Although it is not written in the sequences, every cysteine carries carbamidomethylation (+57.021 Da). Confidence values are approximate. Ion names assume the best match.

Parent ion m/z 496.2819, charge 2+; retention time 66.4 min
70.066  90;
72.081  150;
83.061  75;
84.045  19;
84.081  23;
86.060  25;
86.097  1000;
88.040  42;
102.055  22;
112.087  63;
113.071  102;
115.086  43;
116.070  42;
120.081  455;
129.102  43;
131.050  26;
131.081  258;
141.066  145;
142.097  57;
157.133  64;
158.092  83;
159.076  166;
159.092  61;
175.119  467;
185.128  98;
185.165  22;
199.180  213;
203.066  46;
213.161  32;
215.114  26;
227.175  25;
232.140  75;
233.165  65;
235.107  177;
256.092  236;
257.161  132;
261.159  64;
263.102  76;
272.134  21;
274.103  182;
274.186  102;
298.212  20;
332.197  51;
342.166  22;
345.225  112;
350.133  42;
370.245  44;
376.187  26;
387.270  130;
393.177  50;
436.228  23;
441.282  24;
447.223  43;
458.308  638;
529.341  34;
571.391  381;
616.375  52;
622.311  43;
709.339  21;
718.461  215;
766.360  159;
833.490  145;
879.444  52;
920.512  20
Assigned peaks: 72.08 (imm. V), 86.10 (imm. L/I), 88.04 (imm. D), 112.09 (imm. R-NH3), 120.08 (imm. F), 131.08 (a2), 141.07 (b2-H2O), 157.13 (internal LA-CO), 158.09 (y1-NH3), 159.08 (b2), 175.12 (y1), 185.13 (internal LA), 185.17 (internal IV-CO), 203.07 (internal SD), 213.16 (internal IV), 233.17 (internal FL-CO), 235.11 (internal DF-CO), 256.09 (b3-H2O), 257.16 (y2-NH3), 261.16 (internal FL), 263.10 (internal DF), 274.10 (b3), 274.19 (y2), 298.21 (internal LAI), 332.20 (internal FLA), 350.13 (internal SDF), 370.25 (y3-NH3), 376.19 (internal DFL), 387.27 (y3), 441.28 (y4-NH3), 447.22 (internal DFLA), 458.31 (y4), 571.39 (y5), 718.46 (y6), 833.49 (y7), 920.51 (y8)
Peptide call: ASDFLAIVR
Confidence in the match: 0.99
Close rivals: -
Modifications: none
Elemental formula: C45H74N12O13
Calculated monoisotopic mass: 990.5498 Da
From protein: Triosephosphate isomerase (tpiA, A0A1I7NW68)
Order taken from the database: none

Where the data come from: The origin of the sample is Hyphomicrobium sp. MC8b. Experimental condition: strain: MC8b; material: cells; medium: mineral minimal medium; time: exponential phase; genome: PRJEB40967. The digesting enzyme was trypsin. MS instrument: Q Exactive HF.